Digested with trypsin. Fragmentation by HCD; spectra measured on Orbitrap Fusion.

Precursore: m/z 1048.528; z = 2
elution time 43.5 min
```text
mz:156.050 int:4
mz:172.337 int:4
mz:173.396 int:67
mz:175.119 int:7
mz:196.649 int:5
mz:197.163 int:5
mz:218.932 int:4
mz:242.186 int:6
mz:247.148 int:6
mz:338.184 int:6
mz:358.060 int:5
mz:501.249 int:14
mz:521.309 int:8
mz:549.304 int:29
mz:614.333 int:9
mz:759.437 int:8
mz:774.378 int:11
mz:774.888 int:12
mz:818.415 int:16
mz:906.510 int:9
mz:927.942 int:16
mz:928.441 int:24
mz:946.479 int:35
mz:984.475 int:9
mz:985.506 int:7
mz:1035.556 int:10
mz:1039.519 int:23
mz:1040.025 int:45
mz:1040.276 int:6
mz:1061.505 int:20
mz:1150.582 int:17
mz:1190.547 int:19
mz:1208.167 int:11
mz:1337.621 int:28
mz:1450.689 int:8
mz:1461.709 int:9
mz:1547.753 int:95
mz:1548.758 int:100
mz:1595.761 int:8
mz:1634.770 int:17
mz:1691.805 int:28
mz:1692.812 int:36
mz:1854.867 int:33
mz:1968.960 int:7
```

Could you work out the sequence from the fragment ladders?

Precursor (2+) at m/z 1048.528: neutral mass 2095.041 Da.

The y series is read from the C-terminus and starts from water plus a proton (19.018):
y1 175.119: +156.101 = R
y2 338.184: +163.065 = Y
y3 501.249: +163.065 = Y
y4 614.333: +113.084 = L/I
y6 818.415: +204.082 = possibly F + G
y7 946.479: +128.064 = Q
y8 1061.505: +115.026 = D
y9 1190.547: +129.042 = E
y10 1337.621: +147.074 = F
y11 1450.689: +113.068 = L/I
y12 1547.753: +97.064 = P
y13 1634.770: +87.017 = S
y14 1691.805: +57.035 = G
y15 1854.867: +163.062 = Y
MH+ - last y ion: 241.18 = possibly K + L/I

Take a proton (1.007) as the start and read the b series from the N-terminus:
b2 242.186: +241.179 = possibly K + L/I
b(n) 549.304: +307.118 = possibly C(+57.02) + F
b(n) 759.437: +210.133 = possibly L/I + P
b(n) 906.510: +147.073 = F
b(n) 1035.556: +129.046 = E
b(n) 1150.582: +115.026 = D

What the steps support is (241.179 Da)YGSPLFEDQ(204.082 Da)LYYR; they leave the rest open. L stands for leucine or isoleucine, which have the same mass.

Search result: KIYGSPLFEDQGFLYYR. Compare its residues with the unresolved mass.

- KI: calculated 241.179, observed 241.179
- GF: calculated 204.090, observed 204.082
The whole peptide comes to 2095.041 Da, against 2095.041 measured.

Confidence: firm
Fragment assignments:
175.119 y1
242.186 b2
338.184 y2
501.249 y3
521.309 a5
549.304 b5
614.333 y4
759.437 b7
774.378 y12^2
818.415 y6
906.510 b8
927.942 y15^2
928.441 y15^2 isotope
946.479 y7
984.475 y16^2
1035.556 b9
1039.519 prec-H2O^2
1040.025 prec-NH3^2
1061.505 y8
1150.582 b10
1190.547 y9
1337.621 y10
1450.689 y11
1547.753 y12
1548.758 y12 isotope
1634.770 y13
1691.805 y14
1692.812 y14 isotope
1854.867 y15